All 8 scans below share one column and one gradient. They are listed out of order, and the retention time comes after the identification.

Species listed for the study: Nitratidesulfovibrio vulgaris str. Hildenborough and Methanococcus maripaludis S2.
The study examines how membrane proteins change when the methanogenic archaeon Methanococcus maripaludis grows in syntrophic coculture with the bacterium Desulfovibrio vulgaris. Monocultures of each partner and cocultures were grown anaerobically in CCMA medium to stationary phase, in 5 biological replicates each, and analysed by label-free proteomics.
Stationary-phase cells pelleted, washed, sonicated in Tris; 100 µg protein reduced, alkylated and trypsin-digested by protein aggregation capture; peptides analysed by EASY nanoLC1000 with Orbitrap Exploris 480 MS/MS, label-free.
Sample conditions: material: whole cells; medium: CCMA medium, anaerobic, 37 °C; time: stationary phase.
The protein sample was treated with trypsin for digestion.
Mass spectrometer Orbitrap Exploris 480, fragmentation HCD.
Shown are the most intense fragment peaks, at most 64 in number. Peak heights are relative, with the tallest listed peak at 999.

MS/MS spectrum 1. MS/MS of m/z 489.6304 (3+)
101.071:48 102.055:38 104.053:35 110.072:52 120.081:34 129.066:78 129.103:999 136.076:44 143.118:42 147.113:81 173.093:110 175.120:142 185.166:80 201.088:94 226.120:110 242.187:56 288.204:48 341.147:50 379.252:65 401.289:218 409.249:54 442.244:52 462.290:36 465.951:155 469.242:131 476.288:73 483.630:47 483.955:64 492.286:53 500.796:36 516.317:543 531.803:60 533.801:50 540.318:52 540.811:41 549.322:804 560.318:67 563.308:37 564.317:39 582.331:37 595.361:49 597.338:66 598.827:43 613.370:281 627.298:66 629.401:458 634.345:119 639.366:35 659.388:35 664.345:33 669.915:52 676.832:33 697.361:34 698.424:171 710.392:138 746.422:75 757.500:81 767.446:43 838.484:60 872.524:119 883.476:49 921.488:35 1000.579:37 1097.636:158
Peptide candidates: {"AGLKPQDKLDIIR": 0.99}
Fragment ions:
- 101.071: a2+
- 129.066: b2+
- 175.120: y1+
- 226.120: int(PQ)
- 242.187: int(LK)
- 288.204: y2+
- 341.147: int(PQD)
- 379.252: y6++
- 401.289: y3+
- 409.249: y10+++
- 465.951: y12+++
- 469.242: int(KPQD)
- 476.288: b9++
- 483.630: prec-H2O+++
- 483.955: prec-NH3+++
- 492.286: y8-NH3++
- 500.796: y8++
- 516.317: y4+
- 533.801: b10++
- 540.318: y9-H2O++
- 540.811: y9-NH3++
- 549.322: y9++
- 582.331: int(PQDKL)
- 595.361: b6+
- 613.370: y10++
- 629.401: y5+
- 669.915: y11++
- 698.424: y12++
- 710.392: b7+
- 757.500: y6+
- 838.484: b8+
- 872.524: y7+
- 1000.579: y8+
- 1097.636: y9+
Apparently also in the isolation window: AEAALEHSVAGSIGR (3+, m/z 489.93): b2+ 201.088, y6+ 560.318, y7+ 659.388, y8+ 746.422, y9+ 883.476
Retention time: 18.9 min

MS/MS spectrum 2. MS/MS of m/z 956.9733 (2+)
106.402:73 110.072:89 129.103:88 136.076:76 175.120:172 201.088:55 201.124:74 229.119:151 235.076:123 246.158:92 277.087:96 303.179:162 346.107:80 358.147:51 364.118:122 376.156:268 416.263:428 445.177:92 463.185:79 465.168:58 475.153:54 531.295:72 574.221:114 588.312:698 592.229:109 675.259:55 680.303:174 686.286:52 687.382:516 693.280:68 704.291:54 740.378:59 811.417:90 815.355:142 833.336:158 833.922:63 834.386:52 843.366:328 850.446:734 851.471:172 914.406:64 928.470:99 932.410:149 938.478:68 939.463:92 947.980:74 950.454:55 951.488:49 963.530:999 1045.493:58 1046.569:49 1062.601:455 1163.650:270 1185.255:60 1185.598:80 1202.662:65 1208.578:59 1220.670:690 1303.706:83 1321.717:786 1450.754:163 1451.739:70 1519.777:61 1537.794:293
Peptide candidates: {"VEM(+15.99)SETGTVLYVGDGIAR": 0.99}
Fragment ions:
- 136.076: Y immonium
- 175.120: y1+
- 201.124: a2+
- 229.119: b2+
- 235.076: int(M(+15.99)S)
- 246.158: y2+
- 277.087: int(EM(+15.99))
- 346.107: int(EM(+15.99)S-H2O)
- 358.147: b3-H2O+
- 364.118: int(EM(+15.99)S)
- 376.156: b3+
- 416.263: y4+
- 445.177: b4-H2O+
- 463.185: b4+
- 465.168: int(M(+15.99)SET)
- 531.295: y5+
- 574.221: b5-H2O+
- 588.312: y6+
- 592.229: b5+
- 687.382: y7+
- 693.280: b6+
- 833.336: b8-H2O+
- 850.446: y8+
- 932.410: b9-H2O+
- 963.530: y9+
- 1045.493: b10-H2O+
- 1062.601: y10+
- 1163.650: y11+
- 1202.662: y12-H2O+
- 1220.670: y12+
- 1303.706: y13-H2O+
- 1321.717: y13+
- 1450.754: y14+
- 1519.777: y15-H2O+
- 1537.794: y15+
Retention time: 28.1 min

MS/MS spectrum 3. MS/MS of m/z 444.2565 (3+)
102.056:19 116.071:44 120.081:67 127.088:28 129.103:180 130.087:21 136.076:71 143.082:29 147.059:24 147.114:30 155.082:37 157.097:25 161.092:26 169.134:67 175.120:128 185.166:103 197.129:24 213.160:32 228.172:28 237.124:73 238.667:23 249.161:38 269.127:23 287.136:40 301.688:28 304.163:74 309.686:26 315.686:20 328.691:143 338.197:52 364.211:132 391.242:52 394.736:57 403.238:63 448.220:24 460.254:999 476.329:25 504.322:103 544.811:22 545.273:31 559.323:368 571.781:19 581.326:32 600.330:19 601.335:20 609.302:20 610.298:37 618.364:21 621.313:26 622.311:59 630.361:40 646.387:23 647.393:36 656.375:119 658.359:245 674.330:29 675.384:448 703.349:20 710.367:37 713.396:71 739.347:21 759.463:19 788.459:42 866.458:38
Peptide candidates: {"KVYINGPVGVER": 0.99}
Fragment ions:
- 102.056: E immonium
- 127.088: int(GP-CO)
- 129.103: int(VG-CO)
- 136.076: Y immonium
- 155.082: int(GP)
- 157.097: int(VG)
- 169.134: int(PV-CO)
- 175.120: y1+
- 197.129: int(PV)
- 228.172: b2+
- 269.127: int(NGP)
- 287.136: y2-NH3+
- 304.163: y2+
- 309.686: b5++
- 328.691: y6++
- 338.197: b6++
- 448.220: int(YING)
- 460.254: y4+
- 476.329: a4+
- 504.322: b4+
- 559.323: y5+
- 601.335: b5-NH3+
- 618.364: b5+
- 647.393: a6+
- 656.375: y6+
- 658.359: b6-NH3+
- 675.384: b6+
- 713.396: y7+
Retention time: 16.9 min

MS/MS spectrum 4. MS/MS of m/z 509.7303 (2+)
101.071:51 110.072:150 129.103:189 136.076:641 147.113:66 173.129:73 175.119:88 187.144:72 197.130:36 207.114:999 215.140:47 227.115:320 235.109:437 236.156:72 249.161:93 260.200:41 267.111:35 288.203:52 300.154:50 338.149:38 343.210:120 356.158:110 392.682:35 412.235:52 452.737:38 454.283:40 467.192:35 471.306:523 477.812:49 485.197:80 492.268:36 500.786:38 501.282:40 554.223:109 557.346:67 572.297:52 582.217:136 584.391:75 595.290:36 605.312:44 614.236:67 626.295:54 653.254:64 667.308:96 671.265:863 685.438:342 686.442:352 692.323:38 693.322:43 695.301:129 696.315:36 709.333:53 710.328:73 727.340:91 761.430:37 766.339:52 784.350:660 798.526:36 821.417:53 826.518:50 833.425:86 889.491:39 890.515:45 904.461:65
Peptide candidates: {"AYLGEEEHA": 0.99}
Fragment ions:
- 110.072: H immonium
- 136.076: Y immonium
- 207.114: a2+
- 227.115: y2+
- 235.109: b2+
- 267.111: int(EH)
- 300.154: int(LGE)
- 338.149: y3-H2O+
- 356.158: y3+
- 392.682: y7++
- 467.192: y4-H2O+
- 485.197: y4+
- 653.254: y6-H2O+
- 671.265: y6+
- 766.339: y7-H2O+
- 784.350: y7+
Apparently also in the isolation window: NPQTGQTITIPARK (3+, m/z 508.96): y1+ 147.113, y4+ 471.306, y5+ 584.391, b6+ 626.295, y6+ 685.438, b7+ 727.340, y7+ 798.526
Retention time: 14.2 min

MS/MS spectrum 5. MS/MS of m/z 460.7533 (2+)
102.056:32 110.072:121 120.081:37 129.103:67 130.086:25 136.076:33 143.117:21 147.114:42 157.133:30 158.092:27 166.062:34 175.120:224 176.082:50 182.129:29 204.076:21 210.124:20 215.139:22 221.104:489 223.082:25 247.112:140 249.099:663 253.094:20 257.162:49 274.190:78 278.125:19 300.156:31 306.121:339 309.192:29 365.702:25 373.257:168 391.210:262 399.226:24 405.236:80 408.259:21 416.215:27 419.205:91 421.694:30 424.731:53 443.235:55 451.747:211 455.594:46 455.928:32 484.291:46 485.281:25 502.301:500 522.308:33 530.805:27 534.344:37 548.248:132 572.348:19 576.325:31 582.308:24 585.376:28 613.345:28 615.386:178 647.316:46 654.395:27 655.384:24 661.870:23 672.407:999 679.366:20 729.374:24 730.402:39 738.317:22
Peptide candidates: {"(-17.03)-QHGIEVVR": 0.99}
Fragment ions:
- 102.056: E immonium
- 110.072: H immonium
- 158.092: y1-NH3+
- 175.120: y1+
- 221.104: a2+
- 249.099: b2+
- 257.162: y2-NH3+
- 274.190: y2+
- 278.125: a3+
- 300.156: int(GIE)
- 306.121: b3+
- 373.257: y3+
- 391.210: a4+
- 399.226: int(GIEV)
- 405.236: y7++
- 419.205: b4+
- 451.747: prec-H2O++
- 484.291: y4-H2O+
- 502.301: y4+
- 548.248: b5+
- 615.386: y5+
- 647.316: b6+
- 654.395: y6-H2O+
- 655.384: y6-NH3+
- 672.407: y6+
Retention time: 15.9 min

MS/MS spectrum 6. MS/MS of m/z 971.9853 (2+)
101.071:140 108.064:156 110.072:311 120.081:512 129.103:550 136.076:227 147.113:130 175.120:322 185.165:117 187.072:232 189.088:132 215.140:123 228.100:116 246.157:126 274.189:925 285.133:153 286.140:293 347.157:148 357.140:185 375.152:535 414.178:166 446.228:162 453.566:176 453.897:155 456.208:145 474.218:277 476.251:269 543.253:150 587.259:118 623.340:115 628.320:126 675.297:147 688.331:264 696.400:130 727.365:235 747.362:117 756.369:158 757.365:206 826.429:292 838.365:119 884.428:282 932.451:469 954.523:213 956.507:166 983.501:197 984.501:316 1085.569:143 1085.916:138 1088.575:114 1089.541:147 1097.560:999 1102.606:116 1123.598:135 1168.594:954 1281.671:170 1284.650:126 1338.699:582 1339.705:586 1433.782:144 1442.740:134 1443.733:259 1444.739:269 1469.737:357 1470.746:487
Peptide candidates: {"STGEVMGIAPTFEEAYLK": 0.99}
Fragment ions:
- 120.081: F immonium
- 129.103: y1-H2O+
- 136.076: Y immonium
- 147.113: y1+
- 189.088: b2+
- 228.100: b3-H2O+
- 286.140: int(GEV)
- 347.157: a4+
- 357.140: b4-H2O+
- 375.152: b4+
- 446.228: a5+
- 456.208: b5-H2O+
- 474.218: b5+
- 587.259: b6-H2O+
- 623.340: y5+
- 675.297: int(PTFEEA)
- 757.365: b8-H2O+
- 1097.560: y9+
- 1168.594: y10+
- 1281.671: y11+
- 1338.699: y12+
- 1339.705: y12+ M+1
- 1469.737: y13+
- 1470.746: y13+ M+1
Retention time: 37.5 min

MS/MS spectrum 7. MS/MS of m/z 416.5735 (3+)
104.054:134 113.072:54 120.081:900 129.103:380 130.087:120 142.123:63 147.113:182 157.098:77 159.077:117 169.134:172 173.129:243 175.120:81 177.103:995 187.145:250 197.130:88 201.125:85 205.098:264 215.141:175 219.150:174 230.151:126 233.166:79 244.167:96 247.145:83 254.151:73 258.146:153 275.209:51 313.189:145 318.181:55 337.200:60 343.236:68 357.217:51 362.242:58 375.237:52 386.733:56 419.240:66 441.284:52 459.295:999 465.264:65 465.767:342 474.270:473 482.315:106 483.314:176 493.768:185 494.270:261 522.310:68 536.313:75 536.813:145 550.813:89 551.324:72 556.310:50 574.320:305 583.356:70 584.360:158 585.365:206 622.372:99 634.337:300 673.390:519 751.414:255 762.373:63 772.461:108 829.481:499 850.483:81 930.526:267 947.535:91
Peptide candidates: {"GFITGVVDPSKK": 0.99}
Fragment ions:
- 120.081: F immonium
- 129.103: y1-H2O+
- 130.087: y1-NH3+
- 147.113: y1+
- 157.098: int(GV)
- 159.077: int(TG)
- 177.103: a2+
- 187.145: int(IT-CO)
- 197.130: int(IT-H2O)
- 205.098: b2+
- 215.141: int(IT)
- 230.151: y4++
- 258.146: int(TGV)
- 275.209: y2+
- 313.189: int(PSK)
- 318.181: b3+
- 337.200: y6++
- 357.217: int(TGVV)
- 362.242: y3+
- 386.733: y7++
- 441.284: y4-H2O+
- 459.295: y4+
- 465.767: y9++
- 522.310: y10++
- 556.310: y5-H2O+
- 574.320: y5+
- 673.390: y6+
- 772.461: y7+
- 829.481: y8+
- 930.526: y9+
Retention time: 22.0 min

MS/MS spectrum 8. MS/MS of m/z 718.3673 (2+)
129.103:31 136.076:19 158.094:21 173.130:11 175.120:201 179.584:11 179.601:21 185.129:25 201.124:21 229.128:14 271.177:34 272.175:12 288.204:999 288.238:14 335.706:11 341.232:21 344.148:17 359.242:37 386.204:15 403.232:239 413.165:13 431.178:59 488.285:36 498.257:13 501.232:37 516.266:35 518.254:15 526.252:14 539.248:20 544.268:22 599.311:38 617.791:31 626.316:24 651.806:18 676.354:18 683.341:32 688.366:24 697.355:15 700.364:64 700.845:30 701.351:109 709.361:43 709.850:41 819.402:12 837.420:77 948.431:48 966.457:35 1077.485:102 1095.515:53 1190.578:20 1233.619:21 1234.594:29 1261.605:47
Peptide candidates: {"IAREEGYEEIAR": 0.99}
Fragment ions:
- 136.076: Y immonium
- 158.094: y1-NH3+
- 175.120: y1+
- 185.129: b2+
- 229.128: y2-NH3+
- 341.232: b3+
- 359.242: y3+
- 488.285: y4+
- 539.248: b9++
- 599.311: b5+
- 617.791: y10-NH3++
- 709.361: prec-H2O++
- 709.850: prec-NH3++
- 819.402: b7+
- 837.420: y7+
- 948.431: b8+
- 966.457: y8+
- 1077.485: b9+
- 1095.515: y9+
- 1190.578: b10+
- 1233.619: a11+
- 1234.594: y10-NH3+
- 1261.605: b11+
Retention time: 15.1 min